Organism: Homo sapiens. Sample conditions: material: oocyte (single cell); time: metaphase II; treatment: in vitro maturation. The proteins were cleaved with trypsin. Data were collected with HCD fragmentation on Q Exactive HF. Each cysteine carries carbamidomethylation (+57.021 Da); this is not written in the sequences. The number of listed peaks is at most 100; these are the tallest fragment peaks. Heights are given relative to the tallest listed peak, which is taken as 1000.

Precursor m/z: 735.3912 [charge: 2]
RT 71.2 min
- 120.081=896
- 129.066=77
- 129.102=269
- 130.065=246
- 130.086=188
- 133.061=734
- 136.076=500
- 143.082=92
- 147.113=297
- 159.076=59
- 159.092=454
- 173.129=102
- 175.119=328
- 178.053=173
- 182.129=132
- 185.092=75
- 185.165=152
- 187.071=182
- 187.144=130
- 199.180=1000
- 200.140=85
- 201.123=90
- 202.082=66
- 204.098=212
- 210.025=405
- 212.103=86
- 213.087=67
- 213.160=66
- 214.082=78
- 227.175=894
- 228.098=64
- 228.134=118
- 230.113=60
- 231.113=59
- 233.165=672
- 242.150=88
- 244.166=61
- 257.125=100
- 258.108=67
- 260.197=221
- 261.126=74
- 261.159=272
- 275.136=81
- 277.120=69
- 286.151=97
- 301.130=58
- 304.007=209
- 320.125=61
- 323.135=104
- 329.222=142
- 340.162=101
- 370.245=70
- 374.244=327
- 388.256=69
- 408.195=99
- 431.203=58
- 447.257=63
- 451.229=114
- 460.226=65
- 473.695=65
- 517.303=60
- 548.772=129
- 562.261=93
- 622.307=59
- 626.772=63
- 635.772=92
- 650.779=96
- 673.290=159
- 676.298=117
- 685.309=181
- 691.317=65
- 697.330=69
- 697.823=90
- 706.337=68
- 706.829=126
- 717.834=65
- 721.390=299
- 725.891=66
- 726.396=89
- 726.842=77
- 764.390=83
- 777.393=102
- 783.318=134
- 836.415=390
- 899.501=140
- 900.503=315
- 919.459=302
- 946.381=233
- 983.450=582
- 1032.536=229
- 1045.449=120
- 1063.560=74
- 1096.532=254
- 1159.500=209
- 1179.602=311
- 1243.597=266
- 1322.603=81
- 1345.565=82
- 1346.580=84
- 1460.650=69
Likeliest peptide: ILFIM(ox)DGFEQLK (almost certain, 99%)
Cleavages seen: 9 of 11; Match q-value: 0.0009; Protein's organism: Homo sapiens; Precursor neutral mass: 1468.768 Da; Order taken from the database: G7-F8
Labelled peaks: imm(F) 120.081, y1-H2O 129.102, y1-NH3 130.086, y1 147.113, a2 199.180, b2 227.175, y2 260.197, int DGF 320.125, y3-H2O 370.245, b3 374.244, y3 388.256, int FIM(ox) 408.195, y4 517.303, y9 2+ 548.772, y10 2+ 622.307, y6 721.390, y7 836.415, y8-CH4SO 919.459, y8 983.450, y9-CH4SO 1032.536, y9 1096.532, y10-CH4SO 1179.602, y10 1243.597